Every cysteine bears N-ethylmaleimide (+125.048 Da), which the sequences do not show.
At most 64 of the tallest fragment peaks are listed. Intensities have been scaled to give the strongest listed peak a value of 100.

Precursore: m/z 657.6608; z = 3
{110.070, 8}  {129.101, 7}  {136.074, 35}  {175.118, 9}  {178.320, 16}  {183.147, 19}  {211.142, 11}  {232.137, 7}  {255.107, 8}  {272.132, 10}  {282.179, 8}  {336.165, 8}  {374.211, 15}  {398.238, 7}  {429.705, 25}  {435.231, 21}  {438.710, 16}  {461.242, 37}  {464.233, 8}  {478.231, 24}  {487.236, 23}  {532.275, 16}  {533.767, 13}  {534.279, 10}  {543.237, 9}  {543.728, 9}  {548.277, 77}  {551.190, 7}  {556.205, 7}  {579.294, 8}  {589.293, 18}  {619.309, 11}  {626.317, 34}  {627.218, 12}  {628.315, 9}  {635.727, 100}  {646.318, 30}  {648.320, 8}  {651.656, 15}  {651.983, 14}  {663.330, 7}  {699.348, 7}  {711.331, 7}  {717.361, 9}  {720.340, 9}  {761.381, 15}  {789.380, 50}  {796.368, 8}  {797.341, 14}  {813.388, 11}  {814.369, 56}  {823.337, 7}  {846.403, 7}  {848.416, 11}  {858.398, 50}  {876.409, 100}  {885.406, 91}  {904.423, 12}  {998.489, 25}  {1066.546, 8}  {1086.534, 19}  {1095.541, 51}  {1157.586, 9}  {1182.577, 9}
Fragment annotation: 136.07 is imm(Y); 175.12 is y1; 183.15 is internal PL-CO; 211.14 is internal PL; 232.14 is y2; 255.11 is b2-NH3; 272.13 is b2; 282.18 is internal PLA; 374.21 is y4; 429.71 is b8-H2O++; 438.71 is b8++; 461.24 is y5; 478.23 is b9-H2O++; 487.24 is b9++; 532.28 is y6; 548.28 is y13++; 579.29 is b11++; 589.29 is y7; 619.31 is y20+++; 626.32 is b6; 628.32 is y8-H2O; 646.32 is y8; 651.66 is prec-H2O+++; 651.98 is prec-NH3+++; 663.33 is b13++; 699.35 is y9-H2O; 711.33 is b15-H2O++; 717.36 is y9; 720.34 is b15++; 761.38 is a7; 789.38 is b7; 796.37 is y10-H2O; 797.34 is y10-NH3; 814.37 is y10; 848.42 is a8; 858.40 is b8-H2O; 876.41 is b8; 885.41 is y11; 998.49 is y12; 1086.53 is b10; 1095.54 is y13; 1157.59 is b11; 1182.58 is y14
ID: DRPVSAYSPLAN(-17.03)AGGASAAGR
Estimated probability: 0.90
Alternative assignments: nothing close
Modifications: ammonia loss on N12
Chemical formula: C83H131N27O29
Monoisotopic mass: 1969.9606 Da
Error: -0.0 ppm
Measured neutral mass: 1969.961 Da
Residues the ladder does not order: P3-A6

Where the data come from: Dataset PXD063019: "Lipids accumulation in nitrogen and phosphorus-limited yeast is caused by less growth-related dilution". The study's record names Yarrowia lipolytica and Rhodotorula toruloides. The sample: strain: IFO0880; material: cells; method: label-free data-dependent acquisition, Orbitrap Fusion Lumos. Proteins were proteolysed with trypsin. Method used for fragmentation: HCD.